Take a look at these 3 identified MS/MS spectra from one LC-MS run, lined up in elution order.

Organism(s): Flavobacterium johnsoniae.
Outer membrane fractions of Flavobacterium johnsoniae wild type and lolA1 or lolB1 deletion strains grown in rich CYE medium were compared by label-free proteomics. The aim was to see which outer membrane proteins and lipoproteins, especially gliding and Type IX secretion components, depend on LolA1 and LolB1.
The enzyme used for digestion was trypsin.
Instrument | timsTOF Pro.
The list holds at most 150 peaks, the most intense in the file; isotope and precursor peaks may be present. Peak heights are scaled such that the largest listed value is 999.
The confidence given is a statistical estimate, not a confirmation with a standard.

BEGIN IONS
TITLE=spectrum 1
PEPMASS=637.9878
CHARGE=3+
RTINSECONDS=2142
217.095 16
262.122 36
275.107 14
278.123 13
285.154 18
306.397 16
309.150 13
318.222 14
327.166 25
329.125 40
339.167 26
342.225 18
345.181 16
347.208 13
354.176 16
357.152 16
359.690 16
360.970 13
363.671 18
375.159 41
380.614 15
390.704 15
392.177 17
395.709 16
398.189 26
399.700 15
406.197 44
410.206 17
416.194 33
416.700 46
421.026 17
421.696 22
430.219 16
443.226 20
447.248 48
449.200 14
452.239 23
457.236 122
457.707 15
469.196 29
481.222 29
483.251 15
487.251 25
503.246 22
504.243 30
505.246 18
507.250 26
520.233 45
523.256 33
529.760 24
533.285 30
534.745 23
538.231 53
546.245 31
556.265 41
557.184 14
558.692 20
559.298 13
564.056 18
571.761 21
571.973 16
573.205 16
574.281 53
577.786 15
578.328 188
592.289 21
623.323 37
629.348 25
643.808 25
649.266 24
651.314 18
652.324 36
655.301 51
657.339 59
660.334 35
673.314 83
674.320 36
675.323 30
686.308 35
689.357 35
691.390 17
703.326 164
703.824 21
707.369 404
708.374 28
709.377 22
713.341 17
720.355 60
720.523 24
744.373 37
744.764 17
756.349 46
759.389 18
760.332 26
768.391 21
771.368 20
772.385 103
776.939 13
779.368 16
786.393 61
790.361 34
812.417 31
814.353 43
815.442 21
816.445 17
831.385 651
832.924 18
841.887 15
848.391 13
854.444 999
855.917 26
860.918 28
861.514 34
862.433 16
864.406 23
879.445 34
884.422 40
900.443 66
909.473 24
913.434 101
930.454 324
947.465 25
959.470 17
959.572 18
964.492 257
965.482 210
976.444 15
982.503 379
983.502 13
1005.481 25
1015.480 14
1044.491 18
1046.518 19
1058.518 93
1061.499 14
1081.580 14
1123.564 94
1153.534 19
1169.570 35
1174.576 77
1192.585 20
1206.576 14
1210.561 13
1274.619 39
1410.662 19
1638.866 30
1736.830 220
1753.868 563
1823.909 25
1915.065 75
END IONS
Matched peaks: 578.328 (y5), 707.369 (y6 +E), 854.444 (y7 +F), 982.503 (y8 +Q), 1081.580 (y9 +V), 1638.866 (y14), 1753.868 (y15 +D), 503.246 (b5), 574.281 (b6 +A), 703.326 (b7 +E), 831.385 (b8 +Q), 416.194 (b8^2+), 930.454 (b9 +V), 1058.518 (b10 +Q), 529.760 (b10^2+), 689.357 (y6-H2O), 345.181 (y6-H2O^2+), 964.492 (y8-H2O), 965.482 (y8-NH3), 1192.585 (y10-NH3), 1736.830 (y15-NH3), 556.265 (b6-H2O), 686.308 (b7-NH3), 814.353 (b8-NH3), 913.434 (b9-NH3), 285.154 (internal NIG), 504.243 (internal VQFE), 538.231 (internal FEFN), 505.246 (internal VQFE isotope), 708.374 (y6 isotope), 709.377 (y6 2nd isotope), 983.502 (y8 isotope)
Candidates, best first: {"SADTKAEQVQFEFNIGK": "99%"}

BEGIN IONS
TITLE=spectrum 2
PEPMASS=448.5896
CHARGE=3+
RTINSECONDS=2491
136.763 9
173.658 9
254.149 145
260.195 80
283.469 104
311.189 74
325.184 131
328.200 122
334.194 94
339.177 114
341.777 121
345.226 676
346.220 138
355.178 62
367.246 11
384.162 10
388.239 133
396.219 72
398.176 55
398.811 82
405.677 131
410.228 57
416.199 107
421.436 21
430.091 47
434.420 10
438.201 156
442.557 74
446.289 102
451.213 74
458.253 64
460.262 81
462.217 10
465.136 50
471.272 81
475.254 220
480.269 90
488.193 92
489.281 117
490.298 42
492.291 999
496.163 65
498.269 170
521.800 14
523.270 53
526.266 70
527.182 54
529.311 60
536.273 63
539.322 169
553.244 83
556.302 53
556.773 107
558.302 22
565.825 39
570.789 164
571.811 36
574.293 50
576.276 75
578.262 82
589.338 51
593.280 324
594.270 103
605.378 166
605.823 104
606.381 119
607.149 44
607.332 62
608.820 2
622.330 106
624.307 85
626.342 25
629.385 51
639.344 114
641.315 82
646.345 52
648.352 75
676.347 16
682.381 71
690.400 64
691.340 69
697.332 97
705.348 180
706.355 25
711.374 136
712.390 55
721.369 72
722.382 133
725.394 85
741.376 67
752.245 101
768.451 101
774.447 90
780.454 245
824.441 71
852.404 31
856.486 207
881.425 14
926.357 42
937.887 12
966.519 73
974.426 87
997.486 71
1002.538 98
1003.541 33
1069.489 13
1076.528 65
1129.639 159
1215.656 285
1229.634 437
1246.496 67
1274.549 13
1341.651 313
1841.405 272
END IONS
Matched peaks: 345.226 (y3 +GLR), 492.291 (y4 +F), 605.378 (y5 +L), 768.451 (y6 +Y), 1002.538 (y8 +FS), 565.825 (y9^2+ +K), 489.281 (b4), 328.200 (y3-NH3), 325.184 (b3-NH3), 471.272 (b4-H2O), 558.302 (b5-H2O), 721.369 (b6-H2O), 526.266 (internal KFSY), 606.381 (y5 isotope), 1003.541 (y8 isotope)
Candidates, best first: {"VNKFSYLFGLR": "99%"}

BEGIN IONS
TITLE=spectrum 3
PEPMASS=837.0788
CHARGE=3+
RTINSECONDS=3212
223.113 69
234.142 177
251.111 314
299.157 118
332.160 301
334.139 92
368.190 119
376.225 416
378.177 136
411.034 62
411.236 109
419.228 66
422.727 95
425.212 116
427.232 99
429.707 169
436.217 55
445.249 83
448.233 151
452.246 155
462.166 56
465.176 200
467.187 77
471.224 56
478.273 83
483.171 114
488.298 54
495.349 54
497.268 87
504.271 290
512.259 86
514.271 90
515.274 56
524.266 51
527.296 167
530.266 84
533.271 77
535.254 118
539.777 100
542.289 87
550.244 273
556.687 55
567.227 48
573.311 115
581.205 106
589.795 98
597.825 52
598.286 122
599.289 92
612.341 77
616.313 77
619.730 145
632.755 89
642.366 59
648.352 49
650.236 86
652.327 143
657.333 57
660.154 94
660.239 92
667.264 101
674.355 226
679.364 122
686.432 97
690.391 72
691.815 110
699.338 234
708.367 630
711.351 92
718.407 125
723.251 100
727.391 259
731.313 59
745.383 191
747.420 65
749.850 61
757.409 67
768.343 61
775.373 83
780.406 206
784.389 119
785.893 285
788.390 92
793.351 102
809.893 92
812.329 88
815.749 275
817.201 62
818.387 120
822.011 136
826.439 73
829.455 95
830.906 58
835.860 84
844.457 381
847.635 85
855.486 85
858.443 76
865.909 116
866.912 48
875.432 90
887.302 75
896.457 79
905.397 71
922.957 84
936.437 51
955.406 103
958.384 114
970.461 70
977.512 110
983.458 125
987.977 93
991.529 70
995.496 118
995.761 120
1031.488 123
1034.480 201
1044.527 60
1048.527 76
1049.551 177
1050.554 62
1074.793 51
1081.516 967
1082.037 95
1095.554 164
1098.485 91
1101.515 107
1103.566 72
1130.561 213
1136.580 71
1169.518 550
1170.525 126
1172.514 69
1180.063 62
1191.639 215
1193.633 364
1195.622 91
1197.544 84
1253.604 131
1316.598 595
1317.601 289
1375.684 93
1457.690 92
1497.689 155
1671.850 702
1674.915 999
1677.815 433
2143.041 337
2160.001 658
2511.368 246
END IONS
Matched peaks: 376.225 (y3 +TQK), 504.271 (y4 +Q), 708.367 (y6 +GF), 983.458 (y9 +M[Oxidation]GA), 1098.485 (y10 +D), 1169.518 (y11 +A), 1316.598 (y12 +F), 2160.001 (y20), 1193.633 (b11), 1034.480 (y10-CH4SO), 699.338 (y13-H2O^2+), 2143.041 (y20-NH3), 332.160 (b3-H2O), 542.289 (b5-H2O), 858.443 (b8-H2O), 334.139 (internal FAD), 419.228 (internal TFAV), 1170.525 (y11 isotope), 1317.601 (y12 isotope)
Candidates, best first: {"YSVPLSQTFAVFADM[Oxidation]GAGFQTQK": "90%"}